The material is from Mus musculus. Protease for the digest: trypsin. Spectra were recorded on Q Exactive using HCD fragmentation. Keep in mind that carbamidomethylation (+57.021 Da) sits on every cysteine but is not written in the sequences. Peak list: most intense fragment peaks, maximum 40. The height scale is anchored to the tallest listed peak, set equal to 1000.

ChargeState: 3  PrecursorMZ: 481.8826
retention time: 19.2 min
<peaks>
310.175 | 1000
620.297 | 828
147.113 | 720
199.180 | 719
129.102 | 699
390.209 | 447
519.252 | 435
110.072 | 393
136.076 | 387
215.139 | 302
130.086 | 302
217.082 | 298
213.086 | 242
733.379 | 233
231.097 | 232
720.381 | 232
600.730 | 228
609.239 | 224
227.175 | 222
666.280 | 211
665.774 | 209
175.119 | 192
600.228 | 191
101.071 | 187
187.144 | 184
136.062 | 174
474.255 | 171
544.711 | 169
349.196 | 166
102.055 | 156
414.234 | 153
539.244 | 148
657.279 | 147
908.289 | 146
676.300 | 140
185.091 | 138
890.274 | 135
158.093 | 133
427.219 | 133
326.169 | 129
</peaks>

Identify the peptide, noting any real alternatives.
ILECDHHGGDYK
How sure: near certain

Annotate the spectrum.
imm. E = 102.055 | imm. H = 110.072 | y1-H2O = 129.102 | y1-NH3 = 130.086 | imm. Y = 136.076 | y1 = 147.113 | a2 = 199.180 | b2 = 227.175 | y2 = 310.175 | y5 = 539.244 | y9(2+) = 544.711 | y10-H2O(2+) = 600.228 | y10-NH3(2+) = 600.730 | y10(2+) = 609.239 | y11(2+) = 665.774 | y11(2+) M+1 = 666.280 | y6 = 676.300

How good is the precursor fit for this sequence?
We calculate m/z 481.8822, so the error is +0.8 ppm.